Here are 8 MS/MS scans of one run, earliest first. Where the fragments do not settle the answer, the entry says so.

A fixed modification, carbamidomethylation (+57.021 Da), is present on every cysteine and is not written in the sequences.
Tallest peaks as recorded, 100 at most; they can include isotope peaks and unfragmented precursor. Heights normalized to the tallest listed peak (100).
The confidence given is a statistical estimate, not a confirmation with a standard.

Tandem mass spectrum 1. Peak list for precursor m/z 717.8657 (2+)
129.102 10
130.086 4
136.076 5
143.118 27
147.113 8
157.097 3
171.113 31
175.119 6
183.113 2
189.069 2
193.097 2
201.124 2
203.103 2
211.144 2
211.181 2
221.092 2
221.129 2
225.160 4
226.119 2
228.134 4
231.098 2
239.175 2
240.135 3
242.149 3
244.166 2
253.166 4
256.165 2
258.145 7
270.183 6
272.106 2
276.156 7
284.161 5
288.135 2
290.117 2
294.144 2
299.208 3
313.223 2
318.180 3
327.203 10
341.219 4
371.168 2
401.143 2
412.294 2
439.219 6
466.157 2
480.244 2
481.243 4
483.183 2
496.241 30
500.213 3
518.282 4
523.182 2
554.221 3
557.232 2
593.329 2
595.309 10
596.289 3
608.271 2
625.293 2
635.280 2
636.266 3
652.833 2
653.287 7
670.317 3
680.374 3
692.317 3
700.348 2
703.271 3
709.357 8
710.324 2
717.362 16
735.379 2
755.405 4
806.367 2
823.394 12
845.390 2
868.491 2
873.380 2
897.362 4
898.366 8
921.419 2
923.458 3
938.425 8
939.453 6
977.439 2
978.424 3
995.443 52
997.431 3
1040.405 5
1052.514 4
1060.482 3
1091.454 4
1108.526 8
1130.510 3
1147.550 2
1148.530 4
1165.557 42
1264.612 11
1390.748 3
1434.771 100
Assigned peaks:
- y(1), 147.11
- y(2), 276.16
- y(3), 439.22
- y(4), 496.24
- y(5), 595.31
- y(6), 709.36
- y(7), 823.39
- y(8), 938.43
- y(9), 995.44
- y(10), 1108.53
- y(11), 1165.56
- y(12), 1264.61
- b(2), 171.11
- b(3), 270.18
- b(4), 327.20
- y(1)-18, 129.10
- y(1)-17, 130.09
- y(2)-18, 258.15
- y(7)-17, 806.37
- y(9)-18, 977.44
- y(9)-17, 978.42
- y(11)-18, 1147.55
- y(11)-17, 1148.53
- a(2), 143.12
- a(4), 299.21
- internal VG, 157.10
- internal GY-28, 193.10
- internal GY, 221.09
- internal GLG, 228.13
- internal VVG, 256.17
- internal GDNN, 401.14
- Y immonium, 136.08
Matches:
1) AVVGLGDNNVGYEK [99%]
Precursor mass error: +1.2 ppm | Share of listed intensity explained: 52% | Observed mass: 1433.717 Da

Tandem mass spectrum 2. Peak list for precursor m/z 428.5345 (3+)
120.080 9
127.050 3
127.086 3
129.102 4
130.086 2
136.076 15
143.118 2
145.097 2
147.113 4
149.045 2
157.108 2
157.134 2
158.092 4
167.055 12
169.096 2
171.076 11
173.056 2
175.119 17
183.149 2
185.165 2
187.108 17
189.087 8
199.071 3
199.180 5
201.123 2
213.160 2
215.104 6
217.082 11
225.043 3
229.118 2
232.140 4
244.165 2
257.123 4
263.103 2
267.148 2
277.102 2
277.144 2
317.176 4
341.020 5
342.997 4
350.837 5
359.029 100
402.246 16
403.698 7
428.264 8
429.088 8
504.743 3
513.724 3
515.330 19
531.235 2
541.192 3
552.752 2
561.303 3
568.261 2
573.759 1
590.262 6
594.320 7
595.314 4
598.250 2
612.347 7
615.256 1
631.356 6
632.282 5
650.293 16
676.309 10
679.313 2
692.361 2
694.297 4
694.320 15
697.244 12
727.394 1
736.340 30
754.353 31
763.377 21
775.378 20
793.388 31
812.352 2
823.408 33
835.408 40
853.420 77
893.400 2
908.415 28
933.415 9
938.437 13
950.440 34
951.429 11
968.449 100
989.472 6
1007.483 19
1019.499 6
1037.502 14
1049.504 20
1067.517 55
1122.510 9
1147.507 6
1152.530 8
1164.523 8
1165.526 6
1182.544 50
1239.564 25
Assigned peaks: no assignments
Matches: unassigned
Observed mass: 1282.582 Da

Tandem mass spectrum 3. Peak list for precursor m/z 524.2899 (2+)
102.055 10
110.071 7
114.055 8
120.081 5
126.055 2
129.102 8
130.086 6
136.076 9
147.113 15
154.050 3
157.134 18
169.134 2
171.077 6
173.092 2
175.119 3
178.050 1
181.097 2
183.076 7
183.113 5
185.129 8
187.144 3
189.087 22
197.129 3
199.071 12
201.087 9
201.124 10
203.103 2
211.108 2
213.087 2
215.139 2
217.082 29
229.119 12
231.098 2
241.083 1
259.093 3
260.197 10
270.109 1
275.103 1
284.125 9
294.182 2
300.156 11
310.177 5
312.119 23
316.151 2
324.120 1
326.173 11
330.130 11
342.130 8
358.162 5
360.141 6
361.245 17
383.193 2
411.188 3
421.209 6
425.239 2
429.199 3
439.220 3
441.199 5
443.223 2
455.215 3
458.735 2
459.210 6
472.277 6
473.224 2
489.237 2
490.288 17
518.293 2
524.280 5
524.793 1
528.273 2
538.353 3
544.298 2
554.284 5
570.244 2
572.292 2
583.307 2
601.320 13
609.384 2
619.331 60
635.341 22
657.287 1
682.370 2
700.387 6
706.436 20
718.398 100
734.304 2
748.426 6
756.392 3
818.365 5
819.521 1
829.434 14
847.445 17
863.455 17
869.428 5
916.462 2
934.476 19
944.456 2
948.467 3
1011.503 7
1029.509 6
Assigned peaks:
- y(1), 147.11
- y(2), 310.18
- y(3), 439.22
- y(5), 635.34
- y(6), 748.43
- y(7), 863.46
- b(2), 185.13
- b(3), 300.16
- y(1)-18, 129.10
- y(1)-17, 130.09
- y(3)-18, 421.21
- a(2), 157.13
- E immonium, 102.06
- Y immonium, 136.08
Matches:
1) ALDLPVEYK [99%]
Precursor mass error: +0.4 ppm | Share of listed intensity explained: 18% | Observed mass: 1046.565 Da

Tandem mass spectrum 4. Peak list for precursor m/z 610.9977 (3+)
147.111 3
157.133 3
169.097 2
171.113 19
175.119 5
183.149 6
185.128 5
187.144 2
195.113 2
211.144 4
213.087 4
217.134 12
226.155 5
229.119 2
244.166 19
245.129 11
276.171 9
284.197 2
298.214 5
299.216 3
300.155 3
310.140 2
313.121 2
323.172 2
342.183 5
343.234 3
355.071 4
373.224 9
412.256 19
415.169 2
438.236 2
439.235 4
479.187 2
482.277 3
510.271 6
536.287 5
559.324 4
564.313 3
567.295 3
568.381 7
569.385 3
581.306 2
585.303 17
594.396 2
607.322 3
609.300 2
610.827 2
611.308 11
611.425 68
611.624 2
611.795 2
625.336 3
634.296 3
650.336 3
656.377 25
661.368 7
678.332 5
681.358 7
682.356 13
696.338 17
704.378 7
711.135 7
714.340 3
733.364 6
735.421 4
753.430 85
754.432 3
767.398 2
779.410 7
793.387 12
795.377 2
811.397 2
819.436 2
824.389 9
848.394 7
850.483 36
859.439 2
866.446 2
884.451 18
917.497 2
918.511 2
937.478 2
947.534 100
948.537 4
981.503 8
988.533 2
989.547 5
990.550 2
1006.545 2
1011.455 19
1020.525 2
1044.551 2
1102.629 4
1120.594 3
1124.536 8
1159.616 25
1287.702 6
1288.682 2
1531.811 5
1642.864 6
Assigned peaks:
- y(1), 147.11
- y(2), 244.17
- y(4), 412.26
- y(5), 559.32
- y(6), 656.38
- y(7), 753.43
- y(8), 850.48
- y(9), 947.53
- y(11), 1159.62
- y(12), 1287.70
- b(2), 171.11
- b(3), 300.16
- b(8), 884.45
- b(9), 981.50
- y(2)-18, 226.16
- y(10)-18, 1044.55
- y(15)-18, 1642.86
- b(8)-18, 866.45
- internal PA, 169.10
- internal PP, 195.11
- internal PD, 213.09
- internal PF-28, 217.13
- internal PF, 245.13
- internal FK, 276.17
- internal PDP, 310.14
- internal PPF, 342.18
- internal PFK, 373.22
- internal KPDP, 438.24
- internal PPPF, 439.24
- internal PPFPA, 510.27
- internal PPPPF, 536.29
- internal PFKPD, 585.30
- internal PPPFPA, 607.32
- internal PFKPDP, 682.36
- y(7)+i, 754.43
- y(9)+i, 948.54
Matches:
1) GIEPFKPDPPPPFPAPK [99%]
Precursor mass error: -0.2 ppm | Share of listed intensity explained: 60% | Observed mass: 1829.971 Da

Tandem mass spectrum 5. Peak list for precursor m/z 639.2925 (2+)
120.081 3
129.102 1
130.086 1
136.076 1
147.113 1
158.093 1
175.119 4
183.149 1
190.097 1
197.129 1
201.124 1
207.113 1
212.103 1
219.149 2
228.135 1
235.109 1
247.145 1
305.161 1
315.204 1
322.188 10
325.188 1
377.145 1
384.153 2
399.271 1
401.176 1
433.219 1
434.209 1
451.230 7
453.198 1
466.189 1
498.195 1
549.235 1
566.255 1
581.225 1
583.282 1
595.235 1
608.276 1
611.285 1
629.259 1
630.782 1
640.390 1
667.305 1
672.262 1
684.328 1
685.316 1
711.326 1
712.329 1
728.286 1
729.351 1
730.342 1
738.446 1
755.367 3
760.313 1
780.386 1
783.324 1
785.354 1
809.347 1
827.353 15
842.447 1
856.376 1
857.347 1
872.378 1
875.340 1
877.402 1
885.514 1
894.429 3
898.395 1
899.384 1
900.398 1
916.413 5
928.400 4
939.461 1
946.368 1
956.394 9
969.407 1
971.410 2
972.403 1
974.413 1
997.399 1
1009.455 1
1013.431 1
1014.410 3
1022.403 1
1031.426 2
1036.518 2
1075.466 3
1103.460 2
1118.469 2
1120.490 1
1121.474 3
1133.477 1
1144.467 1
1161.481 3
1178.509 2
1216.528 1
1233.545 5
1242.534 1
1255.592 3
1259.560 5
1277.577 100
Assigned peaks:
- y(1), 175.12
- y(2), 322.19
- y(3), 451.23
- y(4), 566.26
- y(5), 667.31
- y(6), 780.39
- y(7), 894.43
- y(8), 1031.43
- y(9), 1178.51
- b(2), 247.15
- b(3), 384.15
- b(4), 498.20
- b(5), 611.29
- b(7), 827.35
- b(8), 956.39
- b(9), 1103.46
- y(1)-17, 158.09
- y(2)-17, 305.16
- y(3)-18, 433.22
- y(3)-17, 434.21
- y(4)-17, 549.24
- y(7)-17, 877.40
- y(8)-18, 1013.43
- y(8)-17, 1014.41
- y(9)-17, 1161.48
- b(7)-18, 809.35
- a(2), 219.15
- a(5), 583.28
- a(8), 928.40
- a(9), 1075.47
- p-17(2+), 630.78
- p, 1277.58
- internal D(+21.98)NLT, 466.19
- F immonium, 120.08
Matches:
1) VFDNLTDEFR + a sodium ion in place of a proton (+21.982 Da) (site open) [90%]
Observed mass: 1276.570 Da

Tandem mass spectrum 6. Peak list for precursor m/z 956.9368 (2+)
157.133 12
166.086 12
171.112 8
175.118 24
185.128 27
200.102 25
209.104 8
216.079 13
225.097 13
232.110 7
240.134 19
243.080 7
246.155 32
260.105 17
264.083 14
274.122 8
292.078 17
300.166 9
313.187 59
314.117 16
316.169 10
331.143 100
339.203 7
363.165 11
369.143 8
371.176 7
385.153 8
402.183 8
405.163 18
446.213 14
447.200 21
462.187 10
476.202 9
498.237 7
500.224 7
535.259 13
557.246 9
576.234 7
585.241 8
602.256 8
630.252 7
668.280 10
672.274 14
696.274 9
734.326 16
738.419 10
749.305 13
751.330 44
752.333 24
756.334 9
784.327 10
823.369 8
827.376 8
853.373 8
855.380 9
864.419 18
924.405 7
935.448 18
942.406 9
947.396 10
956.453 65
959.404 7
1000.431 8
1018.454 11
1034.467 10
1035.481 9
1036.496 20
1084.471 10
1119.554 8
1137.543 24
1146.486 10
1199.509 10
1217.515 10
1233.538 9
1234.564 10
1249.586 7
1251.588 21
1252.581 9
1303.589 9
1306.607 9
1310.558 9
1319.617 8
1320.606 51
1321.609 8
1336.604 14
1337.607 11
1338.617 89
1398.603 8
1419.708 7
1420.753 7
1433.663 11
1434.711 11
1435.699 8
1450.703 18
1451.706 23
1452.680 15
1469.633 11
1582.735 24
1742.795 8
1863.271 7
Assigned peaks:
- y(1), 166.09
- y(7), 823.37
- y(9), 1084.47
- y(10), 1199.51
- y(12), 1398.60
- y(13), 1469.63
- b(2), 185.13
- b(3), 313.19
- y(3)-18, 363.17
- y(6)-18, 734.33
- b(5)-17, 498.24
- a(2), 157.13
Matches:
1) LAQMAAQDNFAHSFQSF [90%]
Precursor mass error: +0.9 ppm | Share of listed intensity explained: 13% | Observed mass: 1911.859 Da

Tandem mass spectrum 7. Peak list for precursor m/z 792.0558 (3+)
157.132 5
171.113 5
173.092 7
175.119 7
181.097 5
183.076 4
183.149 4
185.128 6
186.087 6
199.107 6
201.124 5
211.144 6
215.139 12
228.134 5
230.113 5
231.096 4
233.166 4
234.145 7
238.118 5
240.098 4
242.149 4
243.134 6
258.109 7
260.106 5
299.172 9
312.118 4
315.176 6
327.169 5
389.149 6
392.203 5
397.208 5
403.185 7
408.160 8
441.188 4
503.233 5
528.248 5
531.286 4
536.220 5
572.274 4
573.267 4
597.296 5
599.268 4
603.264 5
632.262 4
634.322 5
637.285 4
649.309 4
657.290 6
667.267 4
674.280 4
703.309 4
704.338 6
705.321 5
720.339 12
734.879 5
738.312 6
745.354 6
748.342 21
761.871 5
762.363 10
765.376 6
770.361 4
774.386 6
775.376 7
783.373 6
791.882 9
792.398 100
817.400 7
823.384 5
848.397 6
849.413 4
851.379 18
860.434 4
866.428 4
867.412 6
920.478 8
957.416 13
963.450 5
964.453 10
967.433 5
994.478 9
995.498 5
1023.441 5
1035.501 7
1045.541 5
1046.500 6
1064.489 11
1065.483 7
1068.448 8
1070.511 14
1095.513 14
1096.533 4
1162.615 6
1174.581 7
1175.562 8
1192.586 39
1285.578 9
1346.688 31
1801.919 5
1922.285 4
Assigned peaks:
- y(2), 234.15
- y(3), 397.21
- y(3)(2+), 199.11
- y(5), 599.27
- y(9), 957.42
- b(7), 770.36
- b(2)-18, 183.08
- b(3)-18, 312.12
- a(2), 173.09
Matches:
1) EAEQALQNLGHILTAADSDYSK [75%]
Observed mass: 2373.146 Da

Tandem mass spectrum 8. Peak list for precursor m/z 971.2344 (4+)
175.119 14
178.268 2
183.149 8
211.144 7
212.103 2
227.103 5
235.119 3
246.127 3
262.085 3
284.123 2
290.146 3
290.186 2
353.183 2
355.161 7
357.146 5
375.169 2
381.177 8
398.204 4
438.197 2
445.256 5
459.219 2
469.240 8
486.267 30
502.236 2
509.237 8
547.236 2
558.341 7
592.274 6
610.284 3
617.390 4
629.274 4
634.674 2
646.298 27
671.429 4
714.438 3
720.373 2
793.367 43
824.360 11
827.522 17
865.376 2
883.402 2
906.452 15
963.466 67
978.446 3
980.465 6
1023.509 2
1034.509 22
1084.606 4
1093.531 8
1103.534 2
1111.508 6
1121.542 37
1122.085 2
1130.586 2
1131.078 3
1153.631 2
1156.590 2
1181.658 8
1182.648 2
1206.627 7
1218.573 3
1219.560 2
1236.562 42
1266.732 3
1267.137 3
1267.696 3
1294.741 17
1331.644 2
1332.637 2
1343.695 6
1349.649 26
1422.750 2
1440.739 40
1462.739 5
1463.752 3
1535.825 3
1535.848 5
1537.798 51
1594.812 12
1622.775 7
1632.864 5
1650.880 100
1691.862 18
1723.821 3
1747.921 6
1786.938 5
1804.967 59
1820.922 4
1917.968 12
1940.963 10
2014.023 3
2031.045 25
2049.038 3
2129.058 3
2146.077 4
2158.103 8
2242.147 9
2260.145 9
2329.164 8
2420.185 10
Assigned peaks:
- y(1), 175.12
- y(2), 290.15
- y(4), 486.27
- y(5), 646.30
- y(6), 793.37
- y(7), 906.45
- y(8), 963.47
- y(9), 1034.51
- y(10), 1121.54
- y(11), 1236.56
- y(12), 1349.65
- y(13), 1462.74
- y(14), 1622.78
- y(15), 1723.82
- b(2), 211.14
- b(4), 445.26
- b(5), 558.34
- b(6), 671.43
- b(7), 827.52
- b(10), 1181.66
- b(11), 1294.74
- b(14), 1535.85
- b(15), 1650.88
- b(16), 1747.92
- b(17), 1804.97
- b(18)(3+), 634.67
- b(19), 2031.05
- b(20)(3+), 720.37
- b(21), 2260.15
- b(21)(2+), 1130.59
- b(22), 2420.19
- b(23)(2+), 1267.14
- y(4)-17, 469.24
- y(5)-17, 629.27
- y(10)-18, 1103.53
- y(11)-18, 1218.57
- y(12)-18, 1331.64
- b(3)-18, 290.19
- b(15)-18, 1632.86
- b(17)-18, 1786.94
- b(19)-17, 2014.02
- b(21)-18, 2242.15
- a(2), 183.15
- internal PE, 227.10
- internal PH, 235.12
- internal TC, 262.09
- internal GPE, 284.12
- internal PEQ, 355.16
- internal TCL, 375.17
- internal PGPE, 381.18
- internal CLLD, 502.24
- internal PGPEQ, 509.24
- internal PGPEQT, 610.28
- internal PHLIR, 617.39
- internal PPHLIR, 714.44
- b(21)(2+)+i, 1131.08
- y(12)-18+i, 1332.64
- y(13)+i, 1463.75
Matches:
1) LPPHLIRPPCLPGSDPGPEQTCLLDSAGLFCPVDR [75%]
Observed mass: 3880.908 Da

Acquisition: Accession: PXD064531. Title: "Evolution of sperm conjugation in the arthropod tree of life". The peptides come from proteins digested with trypsin. These spectra were measured on Orbitrap Fusion Lumos.